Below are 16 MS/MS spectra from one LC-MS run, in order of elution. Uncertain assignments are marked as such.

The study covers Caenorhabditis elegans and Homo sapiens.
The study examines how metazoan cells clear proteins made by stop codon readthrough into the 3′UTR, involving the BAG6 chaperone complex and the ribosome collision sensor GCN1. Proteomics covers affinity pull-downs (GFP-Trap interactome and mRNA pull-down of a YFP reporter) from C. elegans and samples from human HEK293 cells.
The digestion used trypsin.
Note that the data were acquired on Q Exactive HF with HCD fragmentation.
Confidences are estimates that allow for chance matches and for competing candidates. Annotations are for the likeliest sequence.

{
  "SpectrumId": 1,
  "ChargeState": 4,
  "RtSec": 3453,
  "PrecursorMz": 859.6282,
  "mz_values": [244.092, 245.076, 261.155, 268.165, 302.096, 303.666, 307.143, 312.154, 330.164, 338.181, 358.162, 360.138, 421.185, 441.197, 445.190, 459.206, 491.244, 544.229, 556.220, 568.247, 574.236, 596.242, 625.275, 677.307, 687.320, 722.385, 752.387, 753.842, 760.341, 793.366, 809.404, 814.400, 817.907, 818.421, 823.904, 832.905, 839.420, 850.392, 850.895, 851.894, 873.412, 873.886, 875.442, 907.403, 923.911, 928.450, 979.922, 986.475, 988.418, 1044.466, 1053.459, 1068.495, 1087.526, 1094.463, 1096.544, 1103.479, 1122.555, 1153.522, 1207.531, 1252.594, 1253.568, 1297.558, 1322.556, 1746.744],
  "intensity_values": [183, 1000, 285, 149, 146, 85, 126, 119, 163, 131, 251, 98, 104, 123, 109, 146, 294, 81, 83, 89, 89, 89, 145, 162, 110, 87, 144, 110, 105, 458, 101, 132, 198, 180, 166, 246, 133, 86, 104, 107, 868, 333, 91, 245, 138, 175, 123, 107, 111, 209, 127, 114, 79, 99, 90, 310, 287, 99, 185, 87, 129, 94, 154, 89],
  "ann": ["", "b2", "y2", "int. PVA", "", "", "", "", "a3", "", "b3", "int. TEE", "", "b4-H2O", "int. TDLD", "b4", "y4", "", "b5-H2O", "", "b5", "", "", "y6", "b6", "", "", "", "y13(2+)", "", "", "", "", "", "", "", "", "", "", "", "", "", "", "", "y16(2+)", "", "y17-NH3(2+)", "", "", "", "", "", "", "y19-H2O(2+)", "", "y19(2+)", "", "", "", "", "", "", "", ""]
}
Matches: {"DELTDLDQSNVTEETPEGEEH(+57.02)HPVADTENK": 0.15, "DELTDLDQSNVTEETPEGEEHH(+57.02)PVADTENK": 0.15, "another sequence or form": 0.70}
Too few site-determining ions to place the modification firmly.

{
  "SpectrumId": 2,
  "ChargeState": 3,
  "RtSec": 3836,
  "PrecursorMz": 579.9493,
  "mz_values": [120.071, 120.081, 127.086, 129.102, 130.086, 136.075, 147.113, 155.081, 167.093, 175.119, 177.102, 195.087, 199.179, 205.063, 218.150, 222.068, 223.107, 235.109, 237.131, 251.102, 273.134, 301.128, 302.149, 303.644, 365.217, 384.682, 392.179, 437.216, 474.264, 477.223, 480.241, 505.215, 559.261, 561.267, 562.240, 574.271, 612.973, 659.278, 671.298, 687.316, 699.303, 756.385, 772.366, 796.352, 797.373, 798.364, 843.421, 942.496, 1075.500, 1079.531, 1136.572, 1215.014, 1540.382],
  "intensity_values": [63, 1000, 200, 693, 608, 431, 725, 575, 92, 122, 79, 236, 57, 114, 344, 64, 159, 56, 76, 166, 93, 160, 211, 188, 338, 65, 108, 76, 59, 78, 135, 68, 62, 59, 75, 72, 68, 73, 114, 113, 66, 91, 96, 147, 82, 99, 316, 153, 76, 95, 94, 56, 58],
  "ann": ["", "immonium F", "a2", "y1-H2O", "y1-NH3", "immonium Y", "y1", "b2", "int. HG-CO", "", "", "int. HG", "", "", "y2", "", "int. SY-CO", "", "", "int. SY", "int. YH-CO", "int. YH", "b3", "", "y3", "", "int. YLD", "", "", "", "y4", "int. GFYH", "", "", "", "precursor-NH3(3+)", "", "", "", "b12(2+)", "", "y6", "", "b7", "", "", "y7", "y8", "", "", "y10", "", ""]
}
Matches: {"PGFYHGHVSYLDFAK": 0.99}
Chemical formula: C84H112N20O21
Explained intensity: 77%
Bonds covered: 10 of 14
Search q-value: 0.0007
Protein's organism: Homo sapiens

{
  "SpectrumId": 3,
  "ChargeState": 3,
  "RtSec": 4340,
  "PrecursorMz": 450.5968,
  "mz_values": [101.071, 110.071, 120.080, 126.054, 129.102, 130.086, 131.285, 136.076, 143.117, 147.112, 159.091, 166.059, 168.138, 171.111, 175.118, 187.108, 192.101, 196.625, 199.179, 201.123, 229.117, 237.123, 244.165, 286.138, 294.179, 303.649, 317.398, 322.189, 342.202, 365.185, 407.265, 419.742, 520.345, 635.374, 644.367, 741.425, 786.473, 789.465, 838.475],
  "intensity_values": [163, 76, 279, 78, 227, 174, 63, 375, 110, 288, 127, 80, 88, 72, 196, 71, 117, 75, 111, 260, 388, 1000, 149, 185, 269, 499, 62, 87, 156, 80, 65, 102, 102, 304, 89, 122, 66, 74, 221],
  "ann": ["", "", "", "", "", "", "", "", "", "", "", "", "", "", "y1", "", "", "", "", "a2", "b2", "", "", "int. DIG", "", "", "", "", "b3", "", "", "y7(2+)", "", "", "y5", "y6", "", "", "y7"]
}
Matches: {"IDIGLPPPK(+58.01)VSR": 0.70, "another sequence or form": 0.30}

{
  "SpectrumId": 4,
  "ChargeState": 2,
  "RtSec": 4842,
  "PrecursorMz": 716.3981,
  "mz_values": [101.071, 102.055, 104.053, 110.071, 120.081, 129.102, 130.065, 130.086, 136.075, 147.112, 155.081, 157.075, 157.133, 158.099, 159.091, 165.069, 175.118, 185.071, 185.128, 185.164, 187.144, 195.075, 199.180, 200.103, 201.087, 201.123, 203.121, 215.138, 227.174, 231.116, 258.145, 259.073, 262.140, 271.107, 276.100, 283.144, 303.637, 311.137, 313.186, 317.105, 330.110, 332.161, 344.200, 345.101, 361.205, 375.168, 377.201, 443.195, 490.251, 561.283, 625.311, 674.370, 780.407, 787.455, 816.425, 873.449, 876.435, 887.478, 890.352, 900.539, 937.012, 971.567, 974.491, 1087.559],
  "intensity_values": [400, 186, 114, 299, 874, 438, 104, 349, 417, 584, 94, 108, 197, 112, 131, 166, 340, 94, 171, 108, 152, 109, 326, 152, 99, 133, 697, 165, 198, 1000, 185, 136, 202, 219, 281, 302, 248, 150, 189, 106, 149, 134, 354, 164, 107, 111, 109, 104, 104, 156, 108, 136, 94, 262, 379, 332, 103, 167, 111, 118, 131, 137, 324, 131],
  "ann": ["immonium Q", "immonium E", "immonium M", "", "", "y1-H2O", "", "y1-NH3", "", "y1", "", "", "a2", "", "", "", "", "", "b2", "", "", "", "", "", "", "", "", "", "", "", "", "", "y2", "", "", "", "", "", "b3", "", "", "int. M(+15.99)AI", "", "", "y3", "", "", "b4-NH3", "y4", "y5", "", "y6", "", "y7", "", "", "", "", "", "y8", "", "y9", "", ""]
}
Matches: {"LAQM(+15.99)AILLAEVDK via the M+1 peak": 0.99}
Chemical formula: C63H111N15O20S
Explained intensity: 28%
Bonds covered: 11 of 12
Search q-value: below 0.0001
Protein's organism: Homo sapiens

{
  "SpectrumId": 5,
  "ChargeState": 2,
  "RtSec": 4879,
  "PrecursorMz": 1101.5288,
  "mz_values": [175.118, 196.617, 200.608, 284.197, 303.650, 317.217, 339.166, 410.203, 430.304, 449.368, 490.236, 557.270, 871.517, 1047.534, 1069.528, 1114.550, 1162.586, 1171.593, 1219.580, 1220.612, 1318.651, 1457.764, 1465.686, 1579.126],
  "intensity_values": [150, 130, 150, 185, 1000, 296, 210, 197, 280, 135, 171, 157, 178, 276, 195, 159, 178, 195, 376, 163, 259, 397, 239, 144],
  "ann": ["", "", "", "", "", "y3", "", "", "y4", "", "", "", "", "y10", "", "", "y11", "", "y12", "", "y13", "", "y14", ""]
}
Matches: {"LTGSYNTM(+15.99)VGN(+0.98)NEGSMVLGLK": 0.80, "LTGSYNTM(+15.99)VGNN(+0.98)EGSMVLGLK": 0.05}
Too few site-determining ions to place the modification firmly.
Protein's organism: Homo sapiens

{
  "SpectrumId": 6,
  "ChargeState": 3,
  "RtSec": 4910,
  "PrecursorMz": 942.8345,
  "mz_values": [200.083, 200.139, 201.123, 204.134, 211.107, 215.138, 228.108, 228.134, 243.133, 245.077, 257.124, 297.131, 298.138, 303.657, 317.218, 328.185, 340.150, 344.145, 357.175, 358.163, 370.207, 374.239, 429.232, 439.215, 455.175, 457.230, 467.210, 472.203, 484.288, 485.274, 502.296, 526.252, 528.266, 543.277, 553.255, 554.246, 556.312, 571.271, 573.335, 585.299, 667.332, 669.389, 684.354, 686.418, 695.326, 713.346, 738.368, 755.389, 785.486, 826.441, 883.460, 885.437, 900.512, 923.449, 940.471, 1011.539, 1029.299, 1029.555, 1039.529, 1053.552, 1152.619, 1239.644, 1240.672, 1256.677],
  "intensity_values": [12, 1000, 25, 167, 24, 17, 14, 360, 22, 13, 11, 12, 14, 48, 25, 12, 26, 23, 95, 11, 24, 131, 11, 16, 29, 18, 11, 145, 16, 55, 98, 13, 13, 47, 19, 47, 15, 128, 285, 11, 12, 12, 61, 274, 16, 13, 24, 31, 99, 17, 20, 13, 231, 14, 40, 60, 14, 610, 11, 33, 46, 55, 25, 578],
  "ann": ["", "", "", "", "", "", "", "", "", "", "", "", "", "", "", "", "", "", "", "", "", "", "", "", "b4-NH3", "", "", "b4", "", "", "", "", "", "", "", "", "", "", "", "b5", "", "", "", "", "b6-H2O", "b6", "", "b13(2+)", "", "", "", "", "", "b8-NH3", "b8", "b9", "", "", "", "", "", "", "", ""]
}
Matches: {"QDEVLQARAQELQKVQELQQQSAR via the M+3 peak": 0.25, "another sequence or form": 0.75}

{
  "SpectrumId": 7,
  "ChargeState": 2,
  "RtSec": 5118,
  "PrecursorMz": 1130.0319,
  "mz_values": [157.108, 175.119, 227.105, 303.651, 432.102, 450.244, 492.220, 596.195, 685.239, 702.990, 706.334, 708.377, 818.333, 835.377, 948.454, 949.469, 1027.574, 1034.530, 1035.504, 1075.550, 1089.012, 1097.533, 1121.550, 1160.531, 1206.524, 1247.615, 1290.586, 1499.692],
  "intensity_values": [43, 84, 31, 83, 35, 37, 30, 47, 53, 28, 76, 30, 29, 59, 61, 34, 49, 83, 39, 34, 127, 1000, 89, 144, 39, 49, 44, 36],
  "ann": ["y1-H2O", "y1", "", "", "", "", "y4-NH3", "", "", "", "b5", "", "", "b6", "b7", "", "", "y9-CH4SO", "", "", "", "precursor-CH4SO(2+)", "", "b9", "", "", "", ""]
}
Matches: {"RC(+57.02)FIEEIPDETM(+15.99)VIGNYR via the M+1 peak": 0.90}
Chemical formula: C97H152N26O32S2
Explained intensity: 63%
Bonds covered: 5 of 17
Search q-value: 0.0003
Protein's organism: Homo sapiens

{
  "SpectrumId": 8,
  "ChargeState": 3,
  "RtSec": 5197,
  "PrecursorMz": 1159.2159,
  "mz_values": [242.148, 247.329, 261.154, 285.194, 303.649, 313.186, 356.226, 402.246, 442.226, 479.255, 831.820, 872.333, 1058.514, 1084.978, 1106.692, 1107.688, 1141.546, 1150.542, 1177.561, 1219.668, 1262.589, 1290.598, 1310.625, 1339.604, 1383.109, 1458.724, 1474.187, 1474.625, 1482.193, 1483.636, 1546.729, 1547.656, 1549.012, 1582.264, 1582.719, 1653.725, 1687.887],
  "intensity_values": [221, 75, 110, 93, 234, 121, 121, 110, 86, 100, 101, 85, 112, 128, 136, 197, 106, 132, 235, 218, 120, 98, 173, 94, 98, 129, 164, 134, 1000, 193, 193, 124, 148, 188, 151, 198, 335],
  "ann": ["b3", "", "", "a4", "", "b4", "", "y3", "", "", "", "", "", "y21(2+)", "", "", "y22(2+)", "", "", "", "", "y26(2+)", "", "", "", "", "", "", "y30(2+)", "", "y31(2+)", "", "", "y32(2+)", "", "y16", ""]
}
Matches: {"GLAAAEPTANGGLALASIEDQ(+0.98)GAAAGGYC(+57.02)GSRDQVR": 0.55, "GLAAAEPTANGGLALASIEDQGAAAGGYC(+57.02)GSRDQ(+0.98)VR": 0.10, "another sequence or form": 0.35}
Too few site-determining ions to place the modification firmly.

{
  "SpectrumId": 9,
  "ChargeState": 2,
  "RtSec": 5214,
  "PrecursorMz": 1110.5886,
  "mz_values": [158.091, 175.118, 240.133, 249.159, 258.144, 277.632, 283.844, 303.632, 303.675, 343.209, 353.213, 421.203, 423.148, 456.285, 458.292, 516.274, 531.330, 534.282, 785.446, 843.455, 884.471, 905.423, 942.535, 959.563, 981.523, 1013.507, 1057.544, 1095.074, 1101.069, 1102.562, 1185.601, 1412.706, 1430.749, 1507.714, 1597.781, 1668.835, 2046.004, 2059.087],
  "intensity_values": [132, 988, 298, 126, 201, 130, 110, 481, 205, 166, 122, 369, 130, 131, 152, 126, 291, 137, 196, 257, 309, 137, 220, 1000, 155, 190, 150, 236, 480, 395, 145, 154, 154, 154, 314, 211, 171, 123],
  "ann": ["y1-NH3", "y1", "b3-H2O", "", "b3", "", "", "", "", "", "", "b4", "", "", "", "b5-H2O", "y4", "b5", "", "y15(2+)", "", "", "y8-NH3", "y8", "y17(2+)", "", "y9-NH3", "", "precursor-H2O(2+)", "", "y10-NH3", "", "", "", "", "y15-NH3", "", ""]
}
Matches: {"GSIYLAGQNIQDVSLESLRR via the M+1 peak": 0.90}
Chemical formula: C95H159N29O32
Explained intensity: 55%
Bonds covered: 6 of 19
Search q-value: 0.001
Protein's organism: Homo sapiens

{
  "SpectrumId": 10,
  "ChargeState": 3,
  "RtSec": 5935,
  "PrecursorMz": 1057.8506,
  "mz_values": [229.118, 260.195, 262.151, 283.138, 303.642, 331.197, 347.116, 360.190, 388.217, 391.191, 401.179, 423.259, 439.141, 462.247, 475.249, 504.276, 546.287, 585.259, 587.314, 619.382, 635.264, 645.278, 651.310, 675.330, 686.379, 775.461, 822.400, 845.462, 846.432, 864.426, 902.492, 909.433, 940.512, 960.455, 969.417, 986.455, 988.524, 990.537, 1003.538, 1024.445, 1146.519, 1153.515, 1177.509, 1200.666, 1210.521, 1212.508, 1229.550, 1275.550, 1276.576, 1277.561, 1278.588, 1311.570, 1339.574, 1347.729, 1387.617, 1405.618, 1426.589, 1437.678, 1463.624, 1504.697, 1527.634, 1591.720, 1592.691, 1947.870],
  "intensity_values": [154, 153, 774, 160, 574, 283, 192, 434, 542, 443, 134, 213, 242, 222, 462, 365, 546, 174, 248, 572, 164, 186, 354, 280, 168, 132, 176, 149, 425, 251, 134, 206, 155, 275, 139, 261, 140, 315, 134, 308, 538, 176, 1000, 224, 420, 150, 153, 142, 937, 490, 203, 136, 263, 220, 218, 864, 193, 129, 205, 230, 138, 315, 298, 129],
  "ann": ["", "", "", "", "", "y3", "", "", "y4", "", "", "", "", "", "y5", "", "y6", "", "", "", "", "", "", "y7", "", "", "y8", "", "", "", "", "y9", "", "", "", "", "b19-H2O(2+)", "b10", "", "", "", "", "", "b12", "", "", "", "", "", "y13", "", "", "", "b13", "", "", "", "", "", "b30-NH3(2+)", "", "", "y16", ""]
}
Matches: {"LVSQTGPVHAPIFTMSVEVDGN(-17.03)SFEASGPSK": 0.35, "another sequence or form": 0.65}

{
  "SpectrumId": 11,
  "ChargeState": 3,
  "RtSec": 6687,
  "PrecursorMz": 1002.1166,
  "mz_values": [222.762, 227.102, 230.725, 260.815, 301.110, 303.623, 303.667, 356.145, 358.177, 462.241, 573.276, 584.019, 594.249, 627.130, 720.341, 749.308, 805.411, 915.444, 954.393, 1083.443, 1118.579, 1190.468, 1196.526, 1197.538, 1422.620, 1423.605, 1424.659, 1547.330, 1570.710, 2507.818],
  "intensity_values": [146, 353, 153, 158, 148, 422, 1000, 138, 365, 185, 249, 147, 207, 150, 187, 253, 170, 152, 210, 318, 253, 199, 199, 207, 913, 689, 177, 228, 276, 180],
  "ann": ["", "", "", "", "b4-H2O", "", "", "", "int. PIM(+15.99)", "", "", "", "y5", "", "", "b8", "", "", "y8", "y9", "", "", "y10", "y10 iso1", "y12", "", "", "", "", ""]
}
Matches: {"SGSSMEAVLPIM(+15.99)SQFPEIETC(+57.02)VEC(+57.02)SAK via the M+1 peak": 0.55, "another sequence or form": 0.45}

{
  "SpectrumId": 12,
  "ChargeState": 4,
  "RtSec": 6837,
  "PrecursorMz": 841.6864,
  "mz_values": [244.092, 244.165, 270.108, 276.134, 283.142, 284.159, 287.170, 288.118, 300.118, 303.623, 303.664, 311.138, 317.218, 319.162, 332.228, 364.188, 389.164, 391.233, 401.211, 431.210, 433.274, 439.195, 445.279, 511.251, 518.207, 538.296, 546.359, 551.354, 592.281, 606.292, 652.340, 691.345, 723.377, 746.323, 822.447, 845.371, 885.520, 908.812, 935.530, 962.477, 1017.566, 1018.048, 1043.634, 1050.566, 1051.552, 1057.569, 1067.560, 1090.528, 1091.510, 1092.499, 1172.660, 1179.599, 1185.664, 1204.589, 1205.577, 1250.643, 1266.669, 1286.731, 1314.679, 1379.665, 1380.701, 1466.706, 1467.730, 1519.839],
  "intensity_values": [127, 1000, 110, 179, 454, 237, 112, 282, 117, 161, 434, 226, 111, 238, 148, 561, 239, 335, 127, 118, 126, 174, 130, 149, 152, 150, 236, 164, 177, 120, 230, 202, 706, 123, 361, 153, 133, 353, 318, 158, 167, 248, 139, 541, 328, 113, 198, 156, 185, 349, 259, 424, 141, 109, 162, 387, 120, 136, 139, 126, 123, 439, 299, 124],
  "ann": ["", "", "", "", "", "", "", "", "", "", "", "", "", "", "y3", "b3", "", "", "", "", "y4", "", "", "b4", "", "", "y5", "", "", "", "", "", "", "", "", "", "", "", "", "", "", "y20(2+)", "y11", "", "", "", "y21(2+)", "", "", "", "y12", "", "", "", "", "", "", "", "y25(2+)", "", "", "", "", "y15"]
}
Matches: {"SIYFQPPSFYVSAQ(+0.98)DLPHIENGGVAVLTGKK": 0.55, "SIYFQPPSFYVSAQDLPHIEN(+0.98)GGVAVLTGKK": 0.15, "SIYFQPPSFYVSAQDLPHIENGGVAVLTGKK via the M+1 peak": 0.10, "another sequence or form": 0.20}

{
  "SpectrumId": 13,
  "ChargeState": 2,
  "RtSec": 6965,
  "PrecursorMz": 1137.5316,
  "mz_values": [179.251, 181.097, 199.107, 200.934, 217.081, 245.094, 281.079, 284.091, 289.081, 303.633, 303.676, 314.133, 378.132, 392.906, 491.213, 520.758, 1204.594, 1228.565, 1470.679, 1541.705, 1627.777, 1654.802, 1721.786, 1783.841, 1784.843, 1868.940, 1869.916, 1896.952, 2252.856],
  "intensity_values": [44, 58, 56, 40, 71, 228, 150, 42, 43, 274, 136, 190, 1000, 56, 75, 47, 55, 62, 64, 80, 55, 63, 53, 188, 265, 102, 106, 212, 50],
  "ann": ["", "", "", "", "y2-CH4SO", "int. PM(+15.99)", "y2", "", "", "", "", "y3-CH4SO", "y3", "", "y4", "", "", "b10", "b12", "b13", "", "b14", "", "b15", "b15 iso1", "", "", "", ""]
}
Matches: {"IREYFGEFGEIEAIELPM(+15.99)D": 0.90}
Chemical formula: C103H152N22O34S
Explained intensity: 63%
Bonds covered: 7 of 18
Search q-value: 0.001
Protein's organism: Homo sapiens

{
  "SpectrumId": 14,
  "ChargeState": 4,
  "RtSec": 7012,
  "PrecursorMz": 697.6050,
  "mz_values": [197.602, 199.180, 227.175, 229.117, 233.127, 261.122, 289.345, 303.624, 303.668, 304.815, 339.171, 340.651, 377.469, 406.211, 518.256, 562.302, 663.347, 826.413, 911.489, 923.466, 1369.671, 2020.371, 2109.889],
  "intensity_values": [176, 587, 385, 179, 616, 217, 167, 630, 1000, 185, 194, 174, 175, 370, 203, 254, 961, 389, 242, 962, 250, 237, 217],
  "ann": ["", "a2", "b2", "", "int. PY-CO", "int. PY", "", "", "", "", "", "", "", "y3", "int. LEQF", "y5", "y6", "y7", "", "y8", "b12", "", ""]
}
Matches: {"LLEQFVC(+57.02)AHTGIIFYAPYTGVC(+57.02)VK via the M+1 peak": 0.90}
Chemical formula: C130H196N30O34S2
Explained intensity: 59%
Bonds covered: 7 of 23
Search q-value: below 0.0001
Protein's organism: Homo sapiens

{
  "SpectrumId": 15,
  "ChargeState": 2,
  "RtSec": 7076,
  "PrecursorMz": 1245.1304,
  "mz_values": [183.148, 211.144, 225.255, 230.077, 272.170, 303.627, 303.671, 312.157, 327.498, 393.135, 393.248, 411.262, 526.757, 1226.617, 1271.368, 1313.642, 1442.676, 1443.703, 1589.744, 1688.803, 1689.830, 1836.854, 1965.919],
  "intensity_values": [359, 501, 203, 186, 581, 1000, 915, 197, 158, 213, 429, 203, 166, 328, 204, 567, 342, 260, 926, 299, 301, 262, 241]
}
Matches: no confident match

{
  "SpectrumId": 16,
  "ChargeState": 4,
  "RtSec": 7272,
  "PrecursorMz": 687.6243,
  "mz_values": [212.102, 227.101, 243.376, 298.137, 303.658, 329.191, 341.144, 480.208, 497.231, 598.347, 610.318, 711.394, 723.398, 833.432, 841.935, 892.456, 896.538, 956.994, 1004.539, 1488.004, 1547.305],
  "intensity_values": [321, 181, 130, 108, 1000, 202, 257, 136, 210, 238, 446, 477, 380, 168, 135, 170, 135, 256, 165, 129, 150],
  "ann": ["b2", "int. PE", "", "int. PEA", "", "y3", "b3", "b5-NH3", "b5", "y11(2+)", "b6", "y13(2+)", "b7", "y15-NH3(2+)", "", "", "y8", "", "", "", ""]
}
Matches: {"PNEGVIIIGATNFPEALDNALIRPGR": 0.90}
Chemical formula: C122H199N35O37
Explained intensity: 60%
Bonds covered: 9 of 25
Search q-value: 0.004
Protein's organism: Homo sapiens